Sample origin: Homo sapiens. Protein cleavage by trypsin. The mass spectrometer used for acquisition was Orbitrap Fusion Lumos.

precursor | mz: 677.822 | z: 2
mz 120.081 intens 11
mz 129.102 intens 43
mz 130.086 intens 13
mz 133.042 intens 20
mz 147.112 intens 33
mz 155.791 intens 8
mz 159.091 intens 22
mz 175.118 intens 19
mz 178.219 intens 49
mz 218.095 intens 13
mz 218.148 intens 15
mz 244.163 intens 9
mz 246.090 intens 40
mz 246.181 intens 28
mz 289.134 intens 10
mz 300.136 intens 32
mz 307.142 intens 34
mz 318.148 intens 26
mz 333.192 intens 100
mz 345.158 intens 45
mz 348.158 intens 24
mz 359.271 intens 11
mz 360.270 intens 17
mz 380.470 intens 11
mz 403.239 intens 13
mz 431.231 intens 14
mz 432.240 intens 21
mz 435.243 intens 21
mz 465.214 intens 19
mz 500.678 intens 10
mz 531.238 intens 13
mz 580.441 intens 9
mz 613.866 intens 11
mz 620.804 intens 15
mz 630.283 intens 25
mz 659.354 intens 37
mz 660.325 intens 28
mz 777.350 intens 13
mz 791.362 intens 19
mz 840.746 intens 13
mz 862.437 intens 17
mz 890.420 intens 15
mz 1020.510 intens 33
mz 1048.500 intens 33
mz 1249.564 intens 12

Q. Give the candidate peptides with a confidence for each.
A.
1. DRTQEFLSAC[Carbamidomethyl]K, 0.99

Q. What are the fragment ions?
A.
y1	147.112
y2	307.142
y4	465.214
b5	630.283
b6	777.350
b9	1048.500
y1-H2O	129.102
y1-NH3	130.086
y2-H2O	289.134
a9	1020.510
imm(F)	120.081
imm(C(cam))	133.042

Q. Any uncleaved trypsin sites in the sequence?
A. Yes, 1: after R2.

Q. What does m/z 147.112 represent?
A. The annotation at m/z 147.112 is y1, which stands for the last residue (K), charge 1+.

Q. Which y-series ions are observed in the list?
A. y1, y2 and y4.